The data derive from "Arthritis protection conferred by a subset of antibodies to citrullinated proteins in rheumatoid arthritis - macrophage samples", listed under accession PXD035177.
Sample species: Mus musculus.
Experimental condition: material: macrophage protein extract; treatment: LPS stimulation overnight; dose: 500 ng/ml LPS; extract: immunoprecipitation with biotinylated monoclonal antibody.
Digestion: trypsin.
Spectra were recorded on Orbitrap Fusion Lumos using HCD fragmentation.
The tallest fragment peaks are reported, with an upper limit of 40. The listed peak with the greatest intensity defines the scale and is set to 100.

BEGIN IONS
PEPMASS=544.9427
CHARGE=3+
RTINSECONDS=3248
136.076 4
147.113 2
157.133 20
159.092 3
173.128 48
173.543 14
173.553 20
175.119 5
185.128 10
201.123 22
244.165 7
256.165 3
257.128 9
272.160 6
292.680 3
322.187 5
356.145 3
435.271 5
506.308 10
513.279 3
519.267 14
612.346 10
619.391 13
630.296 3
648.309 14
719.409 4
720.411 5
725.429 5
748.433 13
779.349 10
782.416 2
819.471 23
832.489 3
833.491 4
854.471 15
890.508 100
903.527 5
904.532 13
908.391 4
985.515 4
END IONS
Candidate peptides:
#1 NLREVLEMESAWR (confidence 99%)
PTMs: none; Error: -1.7 ppm; Explained intensity: 19%; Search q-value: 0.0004; Source protein: Plectin (Plec, Q9QXS1); Location: 3816-3828; Observed mass: 1631.806 Da; Residues the ladder does not order: N1-E4, S10-W12
Assigned peaks: 159.092 -> Imm-W | 175.119 -> y1 | 513.279 -> b4 | 519.267 -> y4 | 612.346 -> b5 | 630.296 -> y5-H2O | 648.309 -> y5 | 725.429 -> b6 | 779.349 -> y6 | 854.471 -> b7 | 908.391 -> y7 | 985.515 -> b8